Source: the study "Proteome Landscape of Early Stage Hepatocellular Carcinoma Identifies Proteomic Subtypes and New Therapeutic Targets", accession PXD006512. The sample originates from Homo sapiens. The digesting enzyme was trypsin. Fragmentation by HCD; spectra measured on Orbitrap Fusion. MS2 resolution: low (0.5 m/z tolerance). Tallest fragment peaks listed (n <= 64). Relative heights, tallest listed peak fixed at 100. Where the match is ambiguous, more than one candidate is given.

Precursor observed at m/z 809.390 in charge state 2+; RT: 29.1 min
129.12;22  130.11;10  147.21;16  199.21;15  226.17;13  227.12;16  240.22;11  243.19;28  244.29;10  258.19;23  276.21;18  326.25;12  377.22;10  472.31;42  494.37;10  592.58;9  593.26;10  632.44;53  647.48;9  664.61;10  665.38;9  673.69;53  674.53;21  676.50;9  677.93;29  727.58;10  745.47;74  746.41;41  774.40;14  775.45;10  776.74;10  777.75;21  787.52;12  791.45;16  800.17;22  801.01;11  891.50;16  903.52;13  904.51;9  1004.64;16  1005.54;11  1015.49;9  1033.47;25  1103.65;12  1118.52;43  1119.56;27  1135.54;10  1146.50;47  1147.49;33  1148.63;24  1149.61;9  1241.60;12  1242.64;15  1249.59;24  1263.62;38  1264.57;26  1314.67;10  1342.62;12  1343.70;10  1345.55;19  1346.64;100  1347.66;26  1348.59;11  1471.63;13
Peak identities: 129.12 = b2 | 147.21 = y1 | 226.17 = b3 | 258.19 = y2-H2O | 276.21 = y2 | 377.22 = b4 | 472.31 = y4 | 632.44 = b7 | 745.47 = y14^2+ | 1015.49 = b11-H2O | 1033.47 = b11 | 1118.52 = a12 | 1146.50 = b12 | 1147.49 = b12 M+1 | 1241.60 = y12 | 1314.67 = a14 | 1342.62 = b14 | 1343.70 = b14 M+1 | 1471.63 = b15
Suggested sequence: GAPEPGTQDASIPVEK and a sodium ion in place of a proton (+21.982 Da), position not fixed by the fragments, fairly confident